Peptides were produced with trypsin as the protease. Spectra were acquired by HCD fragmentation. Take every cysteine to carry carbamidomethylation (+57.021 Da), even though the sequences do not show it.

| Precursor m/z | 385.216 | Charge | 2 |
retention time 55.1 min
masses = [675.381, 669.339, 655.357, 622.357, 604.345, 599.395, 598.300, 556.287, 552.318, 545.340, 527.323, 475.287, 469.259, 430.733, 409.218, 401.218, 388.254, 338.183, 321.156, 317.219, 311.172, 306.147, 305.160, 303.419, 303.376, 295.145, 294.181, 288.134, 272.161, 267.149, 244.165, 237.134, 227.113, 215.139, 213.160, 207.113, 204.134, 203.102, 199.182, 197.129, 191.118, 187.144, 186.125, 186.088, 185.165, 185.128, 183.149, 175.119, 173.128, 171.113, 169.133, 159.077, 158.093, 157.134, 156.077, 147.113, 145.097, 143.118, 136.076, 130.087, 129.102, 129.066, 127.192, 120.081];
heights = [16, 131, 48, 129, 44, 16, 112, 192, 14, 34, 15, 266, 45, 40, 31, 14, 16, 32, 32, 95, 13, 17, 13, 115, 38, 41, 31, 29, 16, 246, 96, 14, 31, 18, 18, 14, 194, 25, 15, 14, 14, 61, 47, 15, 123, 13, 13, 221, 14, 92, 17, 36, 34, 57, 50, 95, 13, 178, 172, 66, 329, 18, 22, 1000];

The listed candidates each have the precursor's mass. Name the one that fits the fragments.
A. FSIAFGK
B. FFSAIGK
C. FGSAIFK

Answer: B

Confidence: 99%
Assignments: 147.113 = y1, 204.134 = y2, 317.219 = y3, 388.254 = y4, 475.287 = y5, 622.357 = y6, 295.145 = b2, 129.102 = y1-18, 130.087 = y1-17, 186.125 = y2-18, 604.345 = y6-18, 267.149 = a2, 143.118 = internal IG-28, 157.134 = internal AI-28, 159.077 = internal SA, 171.113 = internal IG, 185.128 = internal AI, 272.161 = internal SAI, 288.134 = internal FSA-18, 306.147 = internal FSA, 120.081 = imm(F)